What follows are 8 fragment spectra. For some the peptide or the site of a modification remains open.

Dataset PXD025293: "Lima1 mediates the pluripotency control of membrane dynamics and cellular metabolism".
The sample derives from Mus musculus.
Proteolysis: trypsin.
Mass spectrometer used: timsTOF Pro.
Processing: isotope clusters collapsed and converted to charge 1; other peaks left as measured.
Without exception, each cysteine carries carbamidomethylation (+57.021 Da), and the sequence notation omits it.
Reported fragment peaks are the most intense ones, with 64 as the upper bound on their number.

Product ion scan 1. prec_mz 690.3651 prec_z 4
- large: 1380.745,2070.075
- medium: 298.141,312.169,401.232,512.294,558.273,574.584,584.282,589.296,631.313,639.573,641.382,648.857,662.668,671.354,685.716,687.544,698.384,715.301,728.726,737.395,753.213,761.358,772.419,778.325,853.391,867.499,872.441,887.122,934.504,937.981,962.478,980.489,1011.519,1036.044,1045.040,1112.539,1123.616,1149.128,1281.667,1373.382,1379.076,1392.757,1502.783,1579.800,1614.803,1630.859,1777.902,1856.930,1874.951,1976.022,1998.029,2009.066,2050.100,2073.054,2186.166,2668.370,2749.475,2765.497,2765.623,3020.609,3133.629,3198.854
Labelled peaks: nothing assigned
Sequences that fit: unidentified

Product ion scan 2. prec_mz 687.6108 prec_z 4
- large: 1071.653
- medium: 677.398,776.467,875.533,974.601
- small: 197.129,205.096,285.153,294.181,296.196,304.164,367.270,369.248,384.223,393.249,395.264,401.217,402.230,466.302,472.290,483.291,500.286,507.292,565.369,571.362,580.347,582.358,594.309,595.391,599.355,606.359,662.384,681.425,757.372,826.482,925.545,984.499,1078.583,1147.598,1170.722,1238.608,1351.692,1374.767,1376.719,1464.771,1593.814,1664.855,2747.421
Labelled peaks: 594.309: y5+, 757.372: y6+, 984.499: y8+, 1078.583: b10+, 1238.608: b11+, 1351.692: b12+, 1464.771: b13+, 1593.814: b14+, 1664.855: b15+, 2747.421: p+
Sequences that fit:
- HVGRPLAAFECLIEAVQVYHANPR (90%)
Error: +0.6 ppm; Species: Mus musculus; Residues whose order the peaks leave open: H1-E10, Q17-V18, H20-R24

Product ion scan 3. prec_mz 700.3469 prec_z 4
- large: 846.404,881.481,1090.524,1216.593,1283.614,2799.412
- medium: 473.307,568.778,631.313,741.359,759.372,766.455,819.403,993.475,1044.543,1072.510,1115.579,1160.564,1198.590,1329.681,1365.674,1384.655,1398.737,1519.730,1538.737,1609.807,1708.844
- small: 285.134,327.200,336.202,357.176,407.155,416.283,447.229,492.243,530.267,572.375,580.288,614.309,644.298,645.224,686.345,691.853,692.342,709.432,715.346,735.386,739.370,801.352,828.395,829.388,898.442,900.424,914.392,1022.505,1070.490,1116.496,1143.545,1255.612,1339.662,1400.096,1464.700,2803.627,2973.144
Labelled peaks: 336.202: b3+, 447.229: y5+, 530.267: y6+, 568.778: b10++, 631.313: y7+, 715.346: y22+++, 741.359: b13++, 759.372: y9+, 819.403: b15++, 828.395: y10-H2O+, 829.388: y10-NH3+, 846.404: y10+, 993.475: y11+, 1022.505: b9+, 1072.510: y22++, 1090.524: y12+, 1143.545: y13-H2O+, 1255.612: b25++, 1283.614: b11+, 1464.700: b13-NH3+, 1538.737: b14+, 1708.844: b16+
Sequences that fit:
- HVVFTAETHNFPTGVAPFSGATT[-18.0106]GTGGR (70%)
- HVVFTAETHNFPTGVAPFSGAT[-18.0106]TGTGGR (15%)
The peaks do not settle the modification site.
Species: Mus musculus

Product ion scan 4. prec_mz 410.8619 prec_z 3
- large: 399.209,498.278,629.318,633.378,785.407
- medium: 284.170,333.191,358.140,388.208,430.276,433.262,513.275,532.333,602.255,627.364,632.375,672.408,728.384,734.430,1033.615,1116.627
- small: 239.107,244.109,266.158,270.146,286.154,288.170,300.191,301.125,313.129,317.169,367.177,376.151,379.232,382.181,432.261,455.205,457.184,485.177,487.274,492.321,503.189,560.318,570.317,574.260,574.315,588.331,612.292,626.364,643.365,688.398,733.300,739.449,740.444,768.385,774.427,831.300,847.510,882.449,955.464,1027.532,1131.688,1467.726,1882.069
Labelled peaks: nothing assigned
Sequences that fit: no confident match

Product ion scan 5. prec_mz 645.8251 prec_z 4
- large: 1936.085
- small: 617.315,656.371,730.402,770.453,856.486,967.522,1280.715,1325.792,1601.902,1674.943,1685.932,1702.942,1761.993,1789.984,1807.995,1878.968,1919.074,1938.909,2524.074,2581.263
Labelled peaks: 617.315: b5+, 730.402: b6+
Sequences that fit:
- TIHQHIPFNWDSEFVQLHFGK (55%)

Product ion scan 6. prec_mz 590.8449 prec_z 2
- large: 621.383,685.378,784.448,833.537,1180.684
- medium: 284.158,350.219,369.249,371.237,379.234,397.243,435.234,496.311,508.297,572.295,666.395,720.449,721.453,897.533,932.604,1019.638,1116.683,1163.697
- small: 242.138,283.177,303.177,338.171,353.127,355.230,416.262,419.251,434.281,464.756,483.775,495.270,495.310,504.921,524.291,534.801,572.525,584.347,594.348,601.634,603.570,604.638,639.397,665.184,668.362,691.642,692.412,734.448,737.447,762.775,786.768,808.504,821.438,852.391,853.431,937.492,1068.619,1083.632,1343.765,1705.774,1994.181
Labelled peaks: 284.158: b3+, 350.219: int VIH, 369.249: a4+, 371.237: y3-CH4SO+, 379.234: b4-H2O+, 397.243: b4+, 435.234: y3+, 496.311: b5+, 508.297: y4-CH4SO+, 572.295: y4+, 621.383: y5-CH4SO+, 685.378: y5+, 720.449: y6-CH4SO+, 784.448: y6+, 833.537: y7-CH4SO+, 897.533: y7+, 932.604: y8-CH4SO+, 1019.638: y9-CH4SO+, 1083.632: y9+, 1180.684: p+
Sequences that fit:
- PSVLVIHLM[+15.9949]R (99%)
Error: -3.9 ppm; Species: Mus musculus; Residues whose order the peaks leave open: S2-V3, L8-R10

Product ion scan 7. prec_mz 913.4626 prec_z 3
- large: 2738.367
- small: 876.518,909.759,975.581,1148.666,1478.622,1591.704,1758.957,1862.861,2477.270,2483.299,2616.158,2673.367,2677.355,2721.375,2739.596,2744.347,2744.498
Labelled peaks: 876.518: y8+, 975.581: y9+, 1478.622: b12+, 1591.704: b13+, 1862.861: b16+, 2738.367: p+
Sequences that fit:
- FDHM[+15.9949]QQHSGQH[+15.9949]LITAVADLLFGLK (10%)
- FDHM[+15.9949]QQH[+15.9949]SGQHLITAVADLLFGLK (10%)
- FDH[+15.9949]M[+15.9949]QQHSGQHLITAVADLLFGLK (10%)
The peaks do not settle the modification site.

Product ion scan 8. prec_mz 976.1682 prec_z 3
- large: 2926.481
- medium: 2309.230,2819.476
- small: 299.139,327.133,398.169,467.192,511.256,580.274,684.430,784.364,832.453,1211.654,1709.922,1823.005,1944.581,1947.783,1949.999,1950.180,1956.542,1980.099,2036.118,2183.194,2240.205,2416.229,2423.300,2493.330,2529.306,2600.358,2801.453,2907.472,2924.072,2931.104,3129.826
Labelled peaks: nothing assigned
Sequences that fit: no peptide assigned